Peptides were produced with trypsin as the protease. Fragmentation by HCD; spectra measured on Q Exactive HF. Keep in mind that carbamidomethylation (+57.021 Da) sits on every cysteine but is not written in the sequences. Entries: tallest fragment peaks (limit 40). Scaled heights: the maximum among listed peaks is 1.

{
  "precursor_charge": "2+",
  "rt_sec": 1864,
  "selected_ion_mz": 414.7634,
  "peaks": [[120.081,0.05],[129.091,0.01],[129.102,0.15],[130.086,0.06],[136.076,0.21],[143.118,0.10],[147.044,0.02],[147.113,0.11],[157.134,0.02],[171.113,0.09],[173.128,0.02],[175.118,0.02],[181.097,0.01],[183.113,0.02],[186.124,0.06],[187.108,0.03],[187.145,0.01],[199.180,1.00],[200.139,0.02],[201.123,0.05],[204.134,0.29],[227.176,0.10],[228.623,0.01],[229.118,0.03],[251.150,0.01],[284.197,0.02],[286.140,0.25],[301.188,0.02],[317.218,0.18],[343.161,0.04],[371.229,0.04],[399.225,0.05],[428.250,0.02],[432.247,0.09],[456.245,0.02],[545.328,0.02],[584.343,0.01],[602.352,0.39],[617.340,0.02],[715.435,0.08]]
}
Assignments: a2 at 199.180, y6 at 602.352, y2 at 204.134, int GLD at 286.140, y3 at 317.218, y1-18 at 129.102, y1 at 147.113, int IG-28 at 143.118, b2 at 227.176, int IG at 171.113, y4 at 432.247, y7 at 715.435, y1-17 at 130.086, y2-18 at 186.124, int LD-28 at 201.123, int IGLD at 399.225, int LD at 229.118, y2-17 at 187.108, y5 at 545.328, b3 at 284.197, y6-18 at 584.343
Match: LIGLDLGK, 99%
PTMs: none | Formula: C38H69N9O11 | Calculated mass: 827.5117 Da | Error: +0.7 ppm | Bond coverage: 7 of 7 | Precursor neutral mass: 827.512 Da | Order not fixed by the main ion series: none